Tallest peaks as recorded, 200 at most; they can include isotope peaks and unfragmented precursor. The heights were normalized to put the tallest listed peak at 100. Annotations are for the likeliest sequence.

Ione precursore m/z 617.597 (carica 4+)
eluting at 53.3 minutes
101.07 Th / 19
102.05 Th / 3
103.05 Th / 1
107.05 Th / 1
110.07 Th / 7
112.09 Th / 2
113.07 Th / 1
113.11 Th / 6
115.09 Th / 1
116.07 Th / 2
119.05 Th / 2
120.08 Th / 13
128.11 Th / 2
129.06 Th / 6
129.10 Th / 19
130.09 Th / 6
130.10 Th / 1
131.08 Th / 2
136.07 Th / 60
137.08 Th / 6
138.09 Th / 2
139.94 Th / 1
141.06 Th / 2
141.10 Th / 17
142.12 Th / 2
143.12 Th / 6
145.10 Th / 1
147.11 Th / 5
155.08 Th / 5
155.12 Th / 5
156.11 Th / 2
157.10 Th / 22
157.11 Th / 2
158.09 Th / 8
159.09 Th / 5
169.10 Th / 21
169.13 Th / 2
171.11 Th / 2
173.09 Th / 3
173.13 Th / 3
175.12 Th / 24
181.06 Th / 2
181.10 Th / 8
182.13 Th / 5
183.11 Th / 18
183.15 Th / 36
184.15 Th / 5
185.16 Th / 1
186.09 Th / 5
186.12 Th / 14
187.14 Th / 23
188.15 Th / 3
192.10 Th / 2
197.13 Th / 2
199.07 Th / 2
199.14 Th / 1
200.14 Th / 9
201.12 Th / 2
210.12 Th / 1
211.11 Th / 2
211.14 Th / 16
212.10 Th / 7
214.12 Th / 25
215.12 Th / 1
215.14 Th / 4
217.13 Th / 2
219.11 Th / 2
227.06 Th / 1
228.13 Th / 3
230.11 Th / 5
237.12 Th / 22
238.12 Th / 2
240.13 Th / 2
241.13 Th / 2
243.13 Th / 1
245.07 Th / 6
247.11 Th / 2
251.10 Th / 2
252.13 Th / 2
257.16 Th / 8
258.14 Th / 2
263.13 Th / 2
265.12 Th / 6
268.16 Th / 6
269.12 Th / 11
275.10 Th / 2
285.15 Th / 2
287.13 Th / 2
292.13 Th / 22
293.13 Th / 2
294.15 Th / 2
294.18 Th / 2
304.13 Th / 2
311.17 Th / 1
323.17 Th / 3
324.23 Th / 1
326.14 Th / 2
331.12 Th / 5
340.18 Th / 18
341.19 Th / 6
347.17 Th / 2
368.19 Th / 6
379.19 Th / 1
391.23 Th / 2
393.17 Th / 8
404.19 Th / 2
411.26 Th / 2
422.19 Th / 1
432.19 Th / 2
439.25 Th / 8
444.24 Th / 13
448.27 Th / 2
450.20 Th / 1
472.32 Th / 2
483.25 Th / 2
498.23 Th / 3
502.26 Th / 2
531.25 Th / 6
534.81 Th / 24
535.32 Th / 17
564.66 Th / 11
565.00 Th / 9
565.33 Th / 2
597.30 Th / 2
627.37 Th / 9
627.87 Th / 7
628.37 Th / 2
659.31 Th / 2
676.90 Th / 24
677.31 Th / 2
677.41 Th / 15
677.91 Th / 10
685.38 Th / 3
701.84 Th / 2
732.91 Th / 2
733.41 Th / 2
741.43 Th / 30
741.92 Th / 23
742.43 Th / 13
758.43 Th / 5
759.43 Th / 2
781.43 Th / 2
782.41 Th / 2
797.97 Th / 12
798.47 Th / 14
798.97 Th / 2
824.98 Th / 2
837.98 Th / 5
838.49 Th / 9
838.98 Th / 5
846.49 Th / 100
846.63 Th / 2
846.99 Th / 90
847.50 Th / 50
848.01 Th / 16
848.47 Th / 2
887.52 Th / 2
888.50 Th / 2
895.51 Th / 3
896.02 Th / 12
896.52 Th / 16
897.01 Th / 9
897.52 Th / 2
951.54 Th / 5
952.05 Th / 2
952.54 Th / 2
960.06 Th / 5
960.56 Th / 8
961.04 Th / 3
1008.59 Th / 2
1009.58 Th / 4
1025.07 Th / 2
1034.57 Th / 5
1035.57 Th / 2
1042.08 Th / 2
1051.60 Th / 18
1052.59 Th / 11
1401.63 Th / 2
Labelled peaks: 101.07: imm. Q, 102.05: imm. E, 112.09: imm. R-NH3, 129.06: int. GA, 129.10: a2, 136.07: imm. Y, 137.08: imm. Y M+1, 145.10: int. AT-CO, 155.08: int. PG, 157.10: b2, 157.11: y1-H2O, 158.09: y1-NH3, 169.13: int. VP-CO, 173.09: int. AT, 175.12: y1, 183.15: int. PI-CO, 184.15: int. PI-CO M+1, 186.09: int. AN, 186.12: a3, 187.14: int. TL-CO, 188.15: int. TL-CO M+1, 197.13: int. VP, 200.14: int. QV-CO, 211.14: int. PI, 212.10: int. GAT-H2O, 214.12: b3, 215.12: b3 M+1, 215.14: int. TL, 228.13: int. QV, 230.11: int. GAT, 237.12: int. TY-CO, 238.12: int. TY-CO M+1, 243.13: int. IE, 247.11: int. TY-H2O, 257.16: a4, 265.12: int. TY, 269.12: int. ANT-H2O, 285.15: b4, 287.13: int. ANT, 292.13: int. YQ, 293.13: int. YQ M+1, 340.18: int. PIE, 341.19: int. PIE M+1, 368.19: b5-H2O, 393.17: int. TYQ, 439.25: int. VPIE, 472.32: y4, 531.25: b6-H2O, 534.81: y10 2+, 535.32: y10 2+ M+1, 564.66: y15 3+, 565.00: y15 3+ M+1, 565.33: y15 3+ M+2, 597.30: int. PGRANT, 627.37: y11 2+, 627.87: y11 2+ M+1, 628.37: y11 2+ M+2, 659.31: b7-H2O, 676.90: y12 2+, 677.41: y12 2+ M+1, 677.91: y12 2+ M+2, 732.91: y13-NH3 2+, 733.41: y13-NH3 2+ M+1, 741.43: y13 2+, 741.92: y13 2+ M+1, 742.43: y13 2+ M+2, 797.97: y14 2+, 798.47: y14 2+ M+1, 798.97: y14 2+ M+2, 837.98: y15-NH3 2+, 846.49: y15 2+, 846.99: y15 2+ M+1, 847.50: y15 2+ M+2, 887.52: y16-NH3 2+, 896.02: y16 2+, 896.52: y16 2+ M+1, 951.54: y17-NH3 2+, 952.05: y17-NH3 2+ M+1, 960.06: y17 2+, 960.56: y17 2+ M+1, 1051.60: y10-NH3
Top hit: VGGATYQVPIEVK(cam)PGRANTLALR
Estimated probability: 0.90
Chemical formula: C109H183N33O32; Bonds covered: 13 of 22; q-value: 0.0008; Protein match: Small ribosomal subunit protein uS7 (rspG, Q9L0K4); Protein positions: 80-102; Organism: Streptomyces coelicolor; Precursor neutral mass: 2466.359 Da

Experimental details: organism=Streptomyces coelicolor A3(2). YEME cultures treated with 0.25 µg/ml tetracycline for 2 h; 70S ribosomes purified by sucrose gradient, urea denatured, reduced, alkylated, trypsin digested, C18 cleaned; nanoLC C18 100 min gradient, Q Exactive HCD, label-free quantification in MaxQuant. The sample: strain: A3(2); material: 70S ribosome fraction; genotype: wild type; treatment: untreated. The proteins underwent trypsin digestion. Which instrument and fragmentation? Q Exactive and HCD.